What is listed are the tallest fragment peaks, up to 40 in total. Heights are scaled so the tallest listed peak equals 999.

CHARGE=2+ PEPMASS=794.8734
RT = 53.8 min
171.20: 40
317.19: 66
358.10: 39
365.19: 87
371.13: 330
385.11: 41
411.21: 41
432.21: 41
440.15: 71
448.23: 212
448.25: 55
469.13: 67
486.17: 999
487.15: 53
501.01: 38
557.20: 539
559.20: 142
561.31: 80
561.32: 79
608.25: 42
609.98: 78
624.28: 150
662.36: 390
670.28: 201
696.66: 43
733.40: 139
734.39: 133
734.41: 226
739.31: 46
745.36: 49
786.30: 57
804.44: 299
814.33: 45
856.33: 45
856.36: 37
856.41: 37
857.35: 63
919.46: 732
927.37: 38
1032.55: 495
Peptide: (-17.03)-QMQDALDAATLMAAR
Posterior probability: 0.99
PTMs: cyclisation to pyroglutamate on the N-terminus | Formula: C65H109N19O23S2 | Precursor mass error: -3.9 ppm | Observed mass: 1587.732 Da
Peak identities: 317.19 is y3 | 448.23 is y4 | 561.32 is y5 | 662.36 is y6 | 733.40 is y7 | 804.44 is y8 | 919.46 is y9 | 1032.55 is y10 | 371.13 is b3 | 486.17 is b4 | 557.20 is b5 | 670.28 is b6 | 856.36 is b8 | 927.37 is b9 | 469.13 is b4-NH3

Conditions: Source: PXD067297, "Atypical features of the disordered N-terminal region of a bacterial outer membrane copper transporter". Biological source: Caulobacter vibrioides NA1000. Digestion of the proteins employed trypsin. Note that the instrument was timsTOF Pro.